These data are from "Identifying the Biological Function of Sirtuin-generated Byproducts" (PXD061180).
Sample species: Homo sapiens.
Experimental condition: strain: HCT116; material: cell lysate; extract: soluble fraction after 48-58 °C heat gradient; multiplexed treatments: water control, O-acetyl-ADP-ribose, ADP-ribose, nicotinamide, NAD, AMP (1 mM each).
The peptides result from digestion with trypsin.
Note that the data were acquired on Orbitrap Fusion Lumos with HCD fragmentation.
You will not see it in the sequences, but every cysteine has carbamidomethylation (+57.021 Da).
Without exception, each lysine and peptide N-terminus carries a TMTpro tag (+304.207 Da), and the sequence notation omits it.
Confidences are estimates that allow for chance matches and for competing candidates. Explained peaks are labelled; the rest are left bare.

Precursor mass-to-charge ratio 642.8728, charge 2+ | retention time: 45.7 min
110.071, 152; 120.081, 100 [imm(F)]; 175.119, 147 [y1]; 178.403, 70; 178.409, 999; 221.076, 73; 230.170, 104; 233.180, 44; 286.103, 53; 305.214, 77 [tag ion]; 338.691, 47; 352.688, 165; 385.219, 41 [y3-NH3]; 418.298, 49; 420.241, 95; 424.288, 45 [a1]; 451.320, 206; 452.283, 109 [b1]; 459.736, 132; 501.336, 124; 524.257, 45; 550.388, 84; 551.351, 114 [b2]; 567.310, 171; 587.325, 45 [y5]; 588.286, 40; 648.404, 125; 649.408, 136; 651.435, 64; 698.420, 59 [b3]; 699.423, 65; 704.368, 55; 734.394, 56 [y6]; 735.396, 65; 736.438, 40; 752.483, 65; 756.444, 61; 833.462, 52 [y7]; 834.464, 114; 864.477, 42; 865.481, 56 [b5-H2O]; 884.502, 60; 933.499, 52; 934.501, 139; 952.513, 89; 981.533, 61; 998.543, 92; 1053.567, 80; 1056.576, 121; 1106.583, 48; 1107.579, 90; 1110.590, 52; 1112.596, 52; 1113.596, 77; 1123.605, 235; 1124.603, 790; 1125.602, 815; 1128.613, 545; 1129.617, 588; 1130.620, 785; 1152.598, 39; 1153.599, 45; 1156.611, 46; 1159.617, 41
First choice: FVFGQNLR
ID confidence: 55%
Close rivals: something unlisted, probability 45%
Observed mass: 1283.731 Da